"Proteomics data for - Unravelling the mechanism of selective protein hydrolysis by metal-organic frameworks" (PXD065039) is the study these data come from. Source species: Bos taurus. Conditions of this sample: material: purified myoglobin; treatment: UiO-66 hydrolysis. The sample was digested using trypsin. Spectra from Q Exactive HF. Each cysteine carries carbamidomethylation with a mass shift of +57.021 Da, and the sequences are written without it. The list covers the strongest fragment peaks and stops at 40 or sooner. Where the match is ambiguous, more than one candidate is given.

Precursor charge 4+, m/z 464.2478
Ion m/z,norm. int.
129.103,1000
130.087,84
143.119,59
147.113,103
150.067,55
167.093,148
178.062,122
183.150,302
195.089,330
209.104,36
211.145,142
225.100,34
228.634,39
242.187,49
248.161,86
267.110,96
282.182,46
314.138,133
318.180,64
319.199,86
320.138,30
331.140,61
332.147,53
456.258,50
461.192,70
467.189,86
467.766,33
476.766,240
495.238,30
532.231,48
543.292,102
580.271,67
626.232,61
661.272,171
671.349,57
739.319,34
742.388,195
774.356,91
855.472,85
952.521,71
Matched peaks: [(147.113, "y1 +K"), (248.161, "y2 +T"), (319.199, "y3 +A"), (456.258, "y4 +H"), (228.634, "y4++"), (543.292, "y5 +S"), (671.349, "y6 +Q"), (742.388, "y7 +A"), (855.472, "y8 +L"), (952.521, "y9 +P"), (476.766, "y9++"), (318.180, "y9+++"), (195.089, "b2 +GH"), (332.147, "b3 +H"), (461.192, "b4 +E"), (532.231, "b5 +A"), (661.272, "b6 +E"), (331.140, "b6++"), (774.356, "b7 +L"), (129.103, "y1-H2O"), (130.087, "y1-NH3"), (467.766, "y9-H2O++"), (314.138, "b3-H2O"), (167.093, "a2"), (183.150, "int(PL-CO)"), (209.104, "int(HA)"), (211.145, "int(PL)"), (225.100, "int(SH)"), (242.187, "int(LK)"), (267.110, "int(HE)"), (282.182, "int(PLA)"), (467.189, "int(HEAE)")]
Proposed sequence: GHHEAELKPLAQSHATK
Match probability: 0.99
Modified residues: none
Mass error: +4.1 ppm
Bond coverage: 15 of 16
Species: Equus caballus
Measured neutral mass: 1852.962 Da
Residues whose order the peaks leave open: G1-H2